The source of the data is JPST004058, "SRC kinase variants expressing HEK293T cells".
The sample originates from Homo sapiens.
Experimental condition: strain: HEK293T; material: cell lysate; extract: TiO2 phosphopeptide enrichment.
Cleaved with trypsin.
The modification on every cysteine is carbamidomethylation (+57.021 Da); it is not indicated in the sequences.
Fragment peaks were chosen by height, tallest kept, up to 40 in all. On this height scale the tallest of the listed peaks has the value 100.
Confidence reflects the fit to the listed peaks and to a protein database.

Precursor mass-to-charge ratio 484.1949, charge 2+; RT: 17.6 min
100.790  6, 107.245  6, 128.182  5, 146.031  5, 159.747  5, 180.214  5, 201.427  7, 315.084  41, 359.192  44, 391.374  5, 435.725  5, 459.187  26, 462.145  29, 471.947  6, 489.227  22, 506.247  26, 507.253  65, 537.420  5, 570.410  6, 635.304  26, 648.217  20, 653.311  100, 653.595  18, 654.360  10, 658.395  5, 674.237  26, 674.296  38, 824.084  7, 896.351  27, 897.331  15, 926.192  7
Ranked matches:
- AY[Phospho]FETEK	95%
Modifications: phosphorylation on Y2
Elemental formula: C41H59N8O17P
Precursor mass error: +1.7 ppm
Backbone bonds with an ion: 3 of 6
Protein: Eukaryotic peptide chain release factor GTP-binding subunit ERF3A (GSPT1, P15170)
Residues: 145-151
Residues the ladder does not order: E4-K7
Ions assigned:
100.790  6 <n/a>, 107.245  6 <n/a>, 128.182  5 <n/a>, 146.031  5 <n/a>, 159.747  5 <n/a>, 180.214  5 <n/a>, 201.427  7 <n/a>, 315.084  41 <n/a>, 359.192  44 <y3-H2O>, 391.374  5 <n/a>, 435.725  5 <n/a>, 459.187  26 <n/a>, 462.145  29 <b3>, 471.947  6 <n/a>, 489.227  22 <y4-NH3>, 506.247  26 <y4>, 507.253  65 <n/a>, 537.420  5 <n/a>, 570.410  6 <n/a>, 635.304  26 <y5-H2O>, 648.217  20 <n/a>, 653.311  100 <y5>, 653.595  18 <n/a>, 654.360  10 <n/a>, 658.395  5 <n/a>, 674.237  26 <n/a>, 674.296  38 <n/a>, 824.084  7 <n/a>, 896.351  27 <y6>, 897.331  15 <n/a>, 926.192  7 <n/a>